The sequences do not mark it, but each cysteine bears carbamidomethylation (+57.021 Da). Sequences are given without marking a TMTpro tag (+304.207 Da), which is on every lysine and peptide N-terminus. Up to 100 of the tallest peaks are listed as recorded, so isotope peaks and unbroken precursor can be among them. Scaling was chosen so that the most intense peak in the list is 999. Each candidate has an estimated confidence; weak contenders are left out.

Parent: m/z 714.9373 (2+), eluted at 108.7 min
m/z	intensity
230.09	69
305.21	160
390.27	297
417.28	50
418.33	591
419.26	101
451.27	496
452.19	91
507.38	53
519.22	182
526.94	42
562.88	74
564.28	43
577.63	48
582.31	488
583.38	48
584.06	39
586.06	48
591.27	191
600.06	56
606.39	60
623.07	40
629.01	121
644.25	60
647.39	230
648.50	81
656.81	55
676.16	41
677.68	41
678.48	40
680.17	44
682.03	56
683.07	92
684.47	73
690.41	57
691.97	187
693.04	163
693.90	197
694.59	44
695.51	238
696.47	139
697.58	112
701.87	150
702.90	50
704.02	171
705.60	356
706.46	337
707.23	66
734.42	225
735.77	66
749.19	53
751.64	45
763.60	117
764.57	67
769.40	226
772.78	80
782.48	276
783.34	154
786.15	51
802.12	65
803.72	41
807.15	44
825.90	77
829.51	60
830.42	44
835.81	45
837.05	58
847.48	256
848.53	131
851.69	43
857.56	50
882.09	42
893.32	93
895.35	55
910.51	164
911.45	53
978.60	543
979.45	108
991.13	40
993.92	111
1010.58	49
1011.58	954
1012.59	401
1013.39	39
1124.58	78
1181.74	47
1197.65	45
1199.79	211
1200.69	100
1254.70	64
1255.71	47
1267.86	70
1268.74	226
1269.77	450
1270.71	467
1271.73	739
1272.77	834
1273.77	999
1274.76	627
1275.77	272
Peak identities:
| m/z | ion |
|---|---|
| 390.27 | a1 |
| 418.33 | b1 |
| 419.26 | b1 isotope |
| 451.27 | y1 |
| 452.19 | y1 isotope |
| 519.22 | b2 |
| 564.28 | y2-18 |
| 582.31 | y2 |
| 583.38 | y2 isotope |
| 647.39 | b3 |
| 648.50 | b3 isotope |
| 695.51 | y3 |
| 696.47 | y3 isotope |
| 705.60 | parent-18^2+ |
| 734.42 | b4 |
| 782.48 | y4 |
| 783.34 | y4 isotope |
| 829.51 | b5-18 |
| 847.48 | b5 |
| 848.53 | b5 isotope |
| 910.51 | y5 |
| 911.45 | y5 isotope |
| 978.60 | b6 |
| 979.45 | b6 isotope |
| 1011.58 | y6 |
| 1012.59 | y6 isotope |
Top candidate: ITQSLMK
How sure: near certain, 99%
Modifications: only the fixed ones | Elemental formula: C51[13C]14H115N11[15N]4O17S | Calculated monoisotopic mass: 1427.8667 Da | Precursor error: -4.7 ppm | Intensity explained: 40% | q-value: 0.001 | Protein match: Centrosomal protein of 290 kDa (CEP290, O15078) | Measured neutral mass: 1427.860 Da

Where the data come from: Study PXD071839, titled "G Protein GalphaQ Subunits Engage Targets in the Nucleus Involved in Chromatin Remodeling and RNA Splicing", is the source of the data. Sample organism: Homo sapiens. Sample conditions: strain: HEK293A; material: cells; extract: streptavidin pulldown of biotinylated proteins; multiplexed conditions: Galphaq(Q209L)-TurboID, Galphaq(wild type)-TurboID, TurboID-CaaX control. Enzymatic digestion was performed using trypsin. How were the spectra acquired? On Orbitrap Fusion, using CID. Fragment masses are of low resolution, good to about 0.5 m/z.